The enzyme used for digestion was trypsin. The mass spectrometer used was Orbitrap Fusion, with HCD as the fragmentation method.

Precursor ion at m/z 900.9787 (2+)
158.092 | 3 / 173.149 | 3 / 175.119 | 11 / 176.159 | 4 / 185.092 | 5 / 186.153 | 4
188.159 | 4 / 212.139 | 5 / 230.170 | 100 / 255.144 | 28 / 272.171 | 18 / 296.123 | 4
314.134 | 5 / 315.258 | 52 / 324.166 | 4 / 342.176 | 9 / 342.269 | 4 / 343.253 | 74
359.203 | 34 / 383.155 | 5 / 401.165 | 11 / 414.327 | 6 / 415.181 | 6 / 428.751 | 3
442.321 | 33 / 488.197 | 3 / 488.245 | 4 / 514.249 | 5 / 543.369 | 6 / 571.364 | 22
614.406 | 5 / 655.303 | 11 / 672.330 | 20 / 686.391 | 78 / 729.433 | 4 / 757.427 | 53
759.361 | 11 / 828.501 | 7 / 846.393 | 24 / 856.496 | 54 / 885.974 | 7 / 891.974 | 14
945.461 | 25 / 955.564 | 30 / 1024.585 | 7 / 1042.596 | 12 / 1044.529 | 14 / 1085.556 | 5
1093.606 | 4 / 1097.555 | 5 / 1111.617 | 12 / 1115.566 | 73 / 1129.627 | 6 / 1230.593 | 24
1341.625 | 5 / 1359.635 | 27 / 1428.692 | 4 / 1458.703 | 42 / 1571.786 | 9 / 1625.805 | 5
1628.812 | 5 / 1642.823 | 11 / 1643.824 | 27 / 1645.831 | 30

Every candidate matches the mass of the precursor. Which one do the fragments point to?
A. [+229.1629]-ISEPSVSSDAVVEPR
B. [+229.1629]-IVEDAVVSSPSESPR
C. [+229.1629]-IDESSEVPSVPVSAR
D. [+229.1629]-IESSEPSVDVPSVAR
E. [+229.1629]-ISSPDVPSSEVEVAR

Best fit: B
Number of matched b and y ions: 4 for A, 22 for B, 3 for C, 3 for D and 3 for E.

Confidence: 0.99
Peak identities:
mz,ion
230.170,intact tag
686.391,b4
343.253,b1
1115.566,y11
856.496,b6
757.427,b5
315.258,a1
1458.703,y14
359.203,y3
442.321,b2
955.564,b7
255.144,y2-NH3
1359.635,y13
945.461,y9
846.393,y8
1230.593,y12
571.364,b3
672.330,y6
272.171,y2
1044.529,y10
891.974,parent-H2O²⁺
1042.596,b8
1111.617,b9-H2O
175.119,y1
759.361,y7
655.303,y6-NH3
401.165,int SPSE
342.176,y3-NH3
1024.585,b8-H2O
828.501,a6
1129.627,b9
414.327,a2
415.181,int VEDA
543.369,a3
185.092,int SP
314.134,int PSE
1341.625,y13-H2O
1097.555,y11-H2O
296.123,int PSE-H2O
729.433,a5
488.245,y4
158.092,y1-NH3